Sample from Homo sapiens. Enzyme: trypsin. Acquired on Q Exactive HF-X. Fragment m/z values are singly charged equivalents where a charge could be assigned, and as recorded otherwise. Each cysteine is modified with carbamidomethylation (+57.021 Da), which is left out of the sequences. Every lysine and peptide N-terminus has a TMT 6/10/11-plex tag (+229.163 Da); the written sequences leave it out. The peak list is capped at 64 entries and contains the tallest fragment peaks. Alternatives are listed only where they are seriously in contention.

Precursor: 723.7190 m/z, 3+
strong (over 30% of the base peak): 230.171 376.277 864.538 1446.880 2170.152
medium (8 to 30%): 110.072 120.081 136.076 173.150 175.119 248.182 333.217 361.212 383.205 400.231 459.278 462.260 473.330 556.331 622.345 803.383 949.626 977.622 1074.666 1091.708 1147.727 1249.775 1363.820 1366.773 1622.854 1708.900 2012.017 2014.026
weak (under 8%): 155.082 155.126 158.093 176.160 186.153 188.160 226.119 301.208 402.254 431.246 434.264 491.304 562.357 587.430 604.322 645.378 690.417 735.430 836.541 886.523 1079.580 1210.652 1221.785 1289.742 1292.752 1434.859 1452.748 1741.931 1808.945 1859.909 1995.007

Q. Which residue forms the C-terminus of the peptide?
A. Arginine [R].

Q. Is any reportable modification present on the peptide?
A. No, there is none to report.

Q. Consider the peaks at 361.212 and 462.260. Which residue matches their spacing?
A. The step is 101.048; threonine (T) has residue mass 101.048 and matches it.

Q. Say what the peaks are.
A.
y1 +R: 175.119
y4 +PGA: 400.231
y6 +GF: 604.322
y8 +KL: 1074.666
y10 +YE: 1366.773
y14: 1808.945
b1 +M: 361.212
b2 +T: 462.260
b5 +PED: 803.383
b8 +YEK: 1452.748
b10 +LG: 1622.854
y1-NH3: 158.093
y4-NH3: 383.205
a1: 333.217
a2: 434.264
internal PGA: 226.119
immonium F: 120.081
immonium Y: 136.076
whole tag: 230.171

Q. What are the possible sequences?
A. MTPEDYEKLGFPGAR (prob. 99%)

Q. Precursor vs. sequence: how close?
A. A theoretical m/z of 723.7187 puts the error at +0.5 ppm.

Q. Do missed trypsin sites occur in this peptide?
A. 1 altogether: after K8.